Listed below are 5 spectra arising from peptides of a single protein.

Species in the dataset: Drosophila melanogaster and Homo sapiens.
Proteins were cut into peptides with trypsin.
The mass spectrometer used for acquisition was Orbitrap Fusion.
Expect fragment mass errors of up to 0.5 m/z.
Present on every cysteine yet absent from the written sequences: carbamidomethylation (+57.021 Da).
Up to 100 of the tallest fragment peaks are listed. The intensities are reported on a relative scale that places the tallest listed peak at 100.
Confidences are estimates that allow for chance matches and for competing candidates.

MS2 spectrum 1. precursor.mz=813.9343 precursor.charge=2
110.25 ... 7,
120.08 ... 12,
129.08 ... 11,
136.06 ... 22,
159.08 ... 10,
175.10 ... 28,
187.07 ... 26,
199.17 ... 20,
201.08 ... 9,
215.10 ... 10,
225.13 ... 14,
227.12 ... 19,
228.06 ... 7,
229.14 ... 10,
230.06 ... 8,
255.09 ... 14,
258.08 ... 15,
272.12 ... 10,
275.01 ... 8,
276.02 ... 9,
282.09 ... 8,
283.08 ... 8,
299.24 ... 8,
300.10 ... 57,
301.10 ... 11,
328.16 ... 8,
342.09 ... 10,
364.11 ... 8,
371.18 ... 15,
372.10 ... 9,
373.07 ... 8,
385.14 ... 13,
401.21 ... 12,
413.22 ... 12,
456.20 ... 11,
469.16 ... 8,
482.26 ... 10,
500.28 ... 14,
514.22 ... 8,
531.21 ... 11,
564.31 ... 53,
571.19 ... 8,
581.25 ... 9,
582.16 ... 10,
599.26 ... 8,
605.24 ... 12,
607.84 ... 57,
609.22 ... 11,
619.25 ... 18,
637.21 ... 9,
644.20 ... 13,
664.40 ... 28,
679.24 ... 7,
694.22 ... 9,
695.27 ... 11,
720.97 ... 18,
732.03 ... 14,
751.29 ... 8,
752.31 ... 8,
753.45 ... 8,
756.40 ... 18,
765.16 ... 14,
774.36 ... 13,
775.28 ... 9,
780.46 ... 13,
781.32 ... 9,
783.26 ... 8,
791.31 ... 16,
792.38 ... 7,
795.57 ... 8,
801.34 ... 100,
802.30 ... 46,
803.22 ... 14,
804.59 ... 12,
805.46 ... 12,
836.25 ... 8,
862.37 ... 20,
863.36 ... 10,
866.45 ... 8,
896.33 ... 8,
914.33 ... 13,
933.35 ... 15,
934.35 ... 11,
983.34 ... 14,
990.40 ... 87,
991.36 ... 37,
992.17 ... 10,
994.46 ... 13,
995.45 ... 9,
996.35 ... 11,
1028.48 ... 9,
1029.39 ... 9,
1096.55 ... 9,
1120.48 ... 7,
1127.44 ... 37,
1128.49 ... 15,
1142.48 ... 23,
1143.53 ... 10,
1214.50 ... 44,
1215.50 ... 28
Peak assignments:
120.08: F immonium
175.10: y(1)
187.07: b(2)
272.12: a(3) or y(2)-H2O
282.09: b(3)-H2O
300.10: b(3)
385.14: a(4)
413.22: b(4)
500.28: b(5)
514.22: y(4)-NH3
531.21: y(4)
564.31: y(10) 2+
607.84: y(11) 2+
609.22: a(6)
619.25: b(6)-H2O
637.21: b(6)
644.20: y(5)
664.40: y(12) 2+
694.22: b(7)
720.97: y(13) 2+
756.40: y(14) 2+
791.31: y(6)
792.38: y(6) M+1
836.25: b(9)
862.37: y(7)
863.36: y(7) M+1
933.35: y(8)
934.35: y(8) M+1
983.34: b(10)
990.40: y(9)
991.36: y(9) M+1
1096.55: b(11)
1127.44: y(10)
1128.49: y(10) M+1
1214.50: y(11)
1215.50: y(11) M+1
Sequence: DALISHGAAFLLQDR
Estimated probability: 0.99

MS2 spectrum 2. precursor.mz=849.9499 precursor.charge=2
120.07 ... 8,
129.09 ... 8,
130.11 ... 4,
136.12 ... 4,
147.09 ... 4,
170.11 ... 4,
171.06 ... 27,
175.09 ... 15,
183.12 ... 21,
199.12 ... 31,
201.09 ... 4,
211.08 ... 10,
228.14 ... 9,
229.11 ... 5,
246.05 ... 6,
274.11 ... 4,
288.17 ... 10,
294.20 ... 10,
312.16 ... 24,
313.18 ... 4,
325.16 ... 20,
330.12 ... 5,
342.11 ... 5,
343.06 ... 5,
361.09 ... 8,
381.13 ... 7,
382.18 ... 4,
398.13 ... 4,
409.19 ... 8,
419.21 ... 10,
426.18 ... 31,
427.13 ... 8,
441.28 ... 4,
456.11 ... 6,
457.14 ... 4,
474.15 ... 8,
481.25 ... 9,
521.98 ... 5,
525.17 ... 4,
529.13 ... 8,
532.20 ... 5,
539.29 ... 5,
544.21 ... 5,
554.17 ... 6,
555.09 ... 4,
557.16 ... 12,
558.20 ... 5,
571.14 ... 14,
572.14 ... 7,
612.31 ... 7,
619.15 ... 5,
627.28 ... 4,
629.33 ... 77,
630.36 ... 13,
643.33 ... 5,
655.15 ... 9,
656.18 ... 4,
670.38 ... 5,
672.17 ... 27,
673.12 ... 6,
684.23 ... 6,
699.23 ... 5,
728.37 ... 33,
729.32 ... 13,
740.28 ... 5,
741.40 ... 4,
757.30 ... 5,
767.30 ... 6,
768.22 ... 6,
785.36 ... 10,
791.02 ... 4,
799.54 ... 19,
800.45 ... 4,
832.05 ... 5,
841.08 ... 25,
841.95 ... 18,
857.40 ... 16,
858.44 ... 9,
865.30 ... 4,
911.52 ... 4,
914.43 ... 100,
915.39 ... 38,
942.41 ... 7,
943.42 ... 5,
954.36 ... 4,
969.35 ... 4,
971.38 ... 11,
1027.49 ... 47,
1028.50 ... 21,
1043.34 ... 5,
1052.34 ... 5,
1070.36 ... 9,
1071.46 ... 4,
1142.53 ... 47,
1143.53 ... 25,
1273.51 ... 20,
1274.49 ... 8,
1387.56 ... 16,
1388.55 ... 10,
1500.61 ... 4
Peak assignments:
171.06: a(2)
175.09: y(1)
199.12: b(2)
288.17: y(2)
294.20: b(3)-H2O
312.16: b(3)
398.13: a(4)
409.19: b(4)-NH3
419.21: y(3)
426.18: b(4)
427.13: b(4) M+1
529.13: a(5)
532.20: y(4)
539.29: b(5)-H2O
557.16: b(5)
558.20: b(5) M+1
612.31: y(5)-NH3
629.33: y(5)
630.36: y(5) M+1
655.15: b(6)-NH3
656.18: b(6)-NH3 M+1
672.17: b(6)
673.12: b(6) M+1
728.37: y(6)
729.32: y(6) M+1
757.30: a(7)
767.30: b(7)-H2O
768.22: b(7)-NH3
785.36: b(7)
799.54: y(14) 2+
841.08: prec-H2O 2+
857.40: y(7)
858.44: y(7) M+1
914.43: y(8)
915.39: y(8) M+1
954.36: b(9)-NH3
971.38: b(9)
1027.49: y(9)
1028.50: y(9) M+1
1052.34: b(10)-H2O
1070.36: b(10)
1071.46: b(10) M+1
1142.53: y(10)
1143.53: y(10) M+1
1273.51: y(11)
1274.49: y(11) M+1
1387.56: y(12)
1388.55: y(12) M+1
1500.61: y(13)
Sequence: TPINMDLGEVPIMLR
Estimated probability: 0.99

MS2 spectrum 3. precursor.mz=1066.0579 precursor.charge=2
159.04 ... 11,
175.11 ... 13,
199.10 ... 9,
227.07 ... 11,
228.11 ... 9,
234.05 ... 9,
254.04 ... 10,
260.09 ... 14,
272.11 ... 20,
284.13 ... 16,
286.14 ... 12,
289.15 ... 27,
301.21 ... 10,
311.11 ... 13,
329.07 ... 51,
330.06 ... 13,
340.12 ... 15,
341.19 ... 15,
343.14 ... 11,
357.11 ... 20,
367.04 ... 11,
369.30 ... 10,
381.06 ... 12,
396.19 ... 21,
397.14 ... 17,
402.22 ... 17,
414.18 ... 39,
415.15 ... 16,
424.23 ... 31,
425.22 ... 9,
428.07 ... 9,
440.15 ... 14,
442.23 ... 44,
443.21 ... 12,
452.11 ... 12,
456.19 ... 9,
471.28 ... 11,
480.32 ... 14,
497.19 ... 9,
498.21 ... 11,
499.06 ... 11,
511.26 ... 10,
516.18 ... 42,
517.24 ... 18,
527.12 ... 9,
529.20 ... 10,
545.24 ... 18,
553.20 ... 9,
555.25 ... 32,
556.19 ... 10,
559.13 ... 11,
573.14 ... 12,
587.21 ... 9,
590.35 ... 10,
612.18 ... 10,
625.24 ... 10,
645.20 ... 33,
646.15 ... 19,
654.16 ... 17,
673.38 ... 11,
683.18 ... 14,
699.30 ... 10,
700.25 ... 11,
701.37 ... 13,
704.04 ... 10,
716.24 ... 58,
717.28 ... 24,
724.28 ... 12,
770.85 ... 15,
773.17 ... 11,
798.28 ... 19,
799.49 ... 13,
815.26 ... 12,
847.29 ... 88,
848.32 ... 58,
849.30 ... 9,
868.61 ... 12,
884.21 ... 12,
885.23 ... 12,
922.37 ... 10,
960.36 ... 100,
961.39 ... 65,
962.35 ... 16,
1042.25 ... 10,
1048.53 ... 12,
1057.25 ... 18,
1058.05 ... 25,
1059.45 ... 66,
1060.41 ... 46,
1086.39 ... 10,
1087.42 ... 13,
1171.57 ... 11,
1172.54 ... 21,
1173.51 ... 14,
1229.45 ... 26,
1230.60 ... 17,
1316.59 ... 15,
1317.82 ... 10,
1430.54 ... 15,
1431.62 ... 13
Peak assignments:
159.04: b(2)
175.11: y(1)
254.04: b(3)-H2O
272.11: b(3)
289.15: y(2)
311.11: b(4)-H2O
329.07: b(4)
402.22: y(3)
414.18: a(5)
424.23: b(5)-H2O
425.22: b(5)-H2O M+1
442.23: b(5)
443.21: b(5) M+1
498.21: y(4)-H2O
516.18: y(4)
517.24: y(4) M+1
545.24: a(6)
555.25: b(6)-H2O
556.19: b(6)-H2O M+1
573.14: b(6)
645.20: y(5)
683.18: b(7)-H2O
701.37: b(7)
716.24: y(6)
717.28: y(6) M+1
798.28: b(8)-NH3
815.26: b(8)
847.29: y(7)
848.32: y(7) M+1
885.23: b(9)-NH3
960.36: y(8)
961.39: y(8) M+1
1059.45: y(9)
1060.41: y(9) M+1
1171.57: b(12)
1172.54: y(10)
1173.51: y(10) M+1
1229.45: y(11)
1230.60: y(11) M+1
1316.59: y(12)
1430.54: y(13)
1431.62: y(13) M+1
Sequence: TGLGLMQNSGLVIMAENINR
Estimated probability: 0.99

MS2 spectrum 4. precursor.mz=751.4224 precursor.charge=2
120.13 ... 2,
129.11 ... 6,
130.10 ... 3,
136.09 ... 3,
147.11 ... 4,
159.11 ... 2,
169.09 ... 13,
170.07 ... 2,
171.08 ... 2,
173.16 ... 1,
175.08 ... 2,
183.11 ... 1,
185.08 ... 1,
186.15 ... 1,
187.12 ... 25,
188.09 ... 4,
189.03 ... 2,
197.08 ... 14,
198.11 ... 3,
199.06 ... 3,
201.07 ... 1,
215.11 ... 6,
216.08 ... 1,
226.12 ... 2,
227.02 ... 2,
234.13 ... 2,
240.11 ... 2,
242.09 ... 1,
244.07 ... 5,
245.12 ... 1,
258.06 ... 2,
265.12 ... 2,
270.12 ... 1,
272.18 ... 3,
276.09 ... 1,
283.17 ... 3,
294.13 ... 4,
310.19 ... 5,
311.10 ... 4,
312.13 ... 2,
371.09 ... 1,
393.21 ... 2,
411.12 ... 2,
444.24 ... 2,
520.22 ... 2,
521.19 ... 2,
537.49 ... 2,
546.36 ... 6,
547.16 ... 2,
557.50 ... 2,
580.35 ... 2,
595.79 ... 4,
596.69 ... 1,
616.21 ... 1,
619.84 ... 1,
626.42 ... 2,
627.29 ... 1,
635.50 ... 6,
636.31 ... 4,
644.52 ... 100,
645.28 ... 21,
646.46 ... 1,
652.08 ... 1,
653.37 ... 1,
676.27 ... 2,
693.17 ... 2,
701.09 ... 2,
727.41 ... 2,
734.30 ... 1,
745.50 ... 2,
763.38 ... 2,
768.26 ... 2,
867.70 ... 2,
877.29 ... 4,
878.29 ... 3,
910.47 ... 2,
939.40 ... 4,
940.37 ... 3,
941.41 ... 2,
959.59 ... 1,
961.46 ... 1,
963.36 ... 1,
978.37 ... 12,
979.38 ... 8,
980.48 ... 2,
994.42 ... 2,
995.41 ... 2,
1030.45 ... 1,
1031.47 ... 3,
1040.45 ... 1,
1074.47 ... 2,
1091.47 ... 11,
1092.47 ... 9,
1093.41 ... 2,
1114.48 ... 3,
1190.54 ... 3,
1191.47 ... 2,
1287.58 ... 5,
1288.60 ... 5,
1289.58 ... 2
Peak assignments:
129.11: y(1)-H2O
147.11: y(1)
187.12: a(2)
197.08: b(2)-H2O
215.11: b(2)
411.12: b(4)
520.22: y(4)
546.36: y(9) 2+
644.52: y(11) 2+
676.27: y(5)
877.29: y(7)
878.29: y(7) M+1
978.37: y(8)
979.38: y(8) M+1
1074.47: y(9)-NH3
1091.47: y(9)
1092.47: y(9) M+1
1287.58: y(11)
1288.60: y(11) M+1
Sequence: TIPVLTNSRPEFK
Estimated probability: 0.99

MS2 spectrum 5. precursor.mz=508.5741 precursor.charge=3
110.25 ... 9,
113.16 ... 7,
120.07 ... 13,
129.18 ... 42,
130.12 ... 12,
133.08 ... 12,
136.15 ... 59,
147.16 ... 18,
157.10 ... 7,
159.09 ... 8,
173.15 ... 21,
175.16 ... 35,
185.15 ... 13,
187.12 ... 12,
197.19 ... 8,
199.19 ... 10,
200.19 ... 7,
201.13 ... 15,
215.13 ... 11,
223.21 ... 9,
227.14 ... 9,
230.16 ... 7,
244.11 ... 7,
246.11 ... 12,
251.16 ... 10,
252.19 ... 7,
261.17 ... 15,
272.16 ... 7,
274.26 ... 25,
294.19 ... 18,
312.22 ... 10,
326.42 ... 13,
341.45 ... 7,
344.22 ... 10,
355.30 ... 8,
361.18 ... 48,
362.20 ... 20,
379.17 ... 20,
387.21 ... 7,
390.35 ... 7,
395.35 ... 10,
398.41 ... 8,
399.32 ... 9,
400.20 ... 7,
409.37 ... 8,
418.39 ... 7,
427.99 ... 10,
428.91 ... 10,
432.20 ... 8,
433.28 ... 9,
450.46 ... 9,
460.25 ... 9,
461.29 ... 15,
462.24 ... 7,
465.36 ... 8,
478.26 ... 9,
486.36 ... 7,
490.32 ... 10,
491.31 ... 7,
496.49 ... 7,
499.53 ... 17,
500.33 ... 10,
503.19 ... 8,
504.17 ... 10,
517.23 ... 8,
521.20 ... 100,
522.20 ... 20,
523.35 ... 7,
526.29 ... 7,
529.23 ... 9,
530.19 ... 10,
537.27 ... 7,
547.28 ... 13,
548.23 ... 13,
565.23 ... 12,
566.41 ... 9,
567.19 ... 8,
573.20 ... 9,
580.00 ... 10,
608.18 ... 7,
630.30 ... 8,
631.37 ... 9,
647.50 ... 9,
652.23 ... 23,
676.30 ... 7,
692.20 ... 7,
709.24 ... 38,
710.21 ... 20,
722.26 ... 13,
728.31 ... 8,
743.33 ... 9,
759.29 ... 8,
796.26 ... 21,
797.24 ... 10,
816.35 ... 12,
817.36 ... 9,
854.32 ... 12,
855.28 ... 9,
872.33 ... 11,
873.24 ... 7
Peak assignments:
136.15: Y immonium
157.10: y(1)-H2O
175.16: y(1)
274.26: y(2) or b(5)-H2O 2+
355.30: y(6) 2+
361.18: y(3)
379.17: b(3)
460.25: b(4)-H2O
478.26: b(4)
504.17: y(4)-NH3
521.20: y(4)
522.20: y(4) M+1
537.27: a(5)
547.28: b(5)-H2O
548.23: b(5)-NH3
565.23: b(5)
573.20: y(10) 2+ or b(10)-H2O 2+
652.23: y(5)
692.20: y(6)-NH3
709.24: y(6)
710.21: y(6) M+1
728.31: b(6)
796.26: y(7)
797.24: y(7) M+1
872.33: b(8)
873.24: b(8) M+1
Sequence: QLHVSYSGMCSVR
Estimated probability: 0.99

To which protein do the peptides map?
DNA-directed RNA polymerase I subunit RPA2 (Polr1B, P20028, Drosophila melanogaster).

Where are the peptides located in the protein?
TIPVLTNSRPEFK (10-22), QLHVSYSGMCSVR (104-116), TPINMDLGEVPIMLR (127-141), TGLGLMQNSGLVIMAENINR (443-462), DALISHGAAFLLQDR (1034-1048).

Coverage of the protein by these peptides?
7% (76 of 1129 residues).